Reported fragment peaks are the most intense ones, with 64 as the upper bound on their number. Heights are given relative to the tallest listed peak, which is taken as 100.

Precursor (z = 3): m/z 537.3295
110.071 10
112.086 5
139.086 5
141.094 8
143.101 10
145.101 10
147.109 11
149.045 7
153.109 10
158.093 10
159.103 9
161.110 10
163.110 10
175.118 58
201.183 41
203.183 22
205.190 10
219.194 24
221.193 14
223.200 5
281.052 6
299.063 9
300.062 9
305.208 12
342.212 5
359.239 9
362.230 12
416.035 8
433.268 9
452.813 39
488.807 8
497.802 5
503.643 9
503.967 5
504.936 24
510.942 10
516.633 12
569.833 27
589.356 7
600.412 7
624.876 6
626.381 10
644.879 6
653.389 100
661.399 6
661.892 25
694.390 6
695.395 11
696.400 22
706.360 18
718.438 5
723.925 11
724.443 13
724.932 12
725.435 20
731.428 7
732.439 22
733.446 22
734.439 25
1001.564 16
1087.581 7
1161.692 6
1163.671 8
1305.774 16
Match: [iTRAQ8plex]-GASADK[iTRAQ8plex]IALR - high, 99%
Modified residues: an iTRAQ 8-plex tag on the N-terminus and an iTRAQ 8-plex tag on K6 | Molecular formula: C56[13C]14H124N20[15N]2O20 | Matched intensity: 41% | Source protein: Protein fucoxanthin chlorophyll a/c protein (Lhcr3, B7FSP4) | Organism: Phaeodactylum tricornutum | Neutral mass: 1608.967 Da | Order not shown by the fragments: S3-D5
Assignments: 653.389 (b8-NH3(2+)) | 175.118 (y1) | 452.813 (y5(2+)) | 569.833 (b6(2+)) | 661.892 (b8(2+)) | 706.360 (b5) | 1305.774 (b8-NH3) | 362.230 (b1) | 305.208 (intact tag) | 626.381 (b7(2+)) | 158.093 (y1-NH3) | 359.239 (y3) | 433.268 (b2) | 589.356 (y8(2+)) | 624.876 (y9(2+)) | 342.212 (y3-NH3) | 718.438 (b9(2+)) | 112.086 (imm. R-NH3)

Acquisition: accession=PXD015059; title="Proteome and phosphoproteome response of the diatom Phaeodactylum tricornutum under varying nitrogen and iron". The sample under study is from Phaeodactylum tricornutum. Experimental condition: material: cells. Proteins were digested with trypsin. Note that the instrument was LTQ Orbitrap Velos.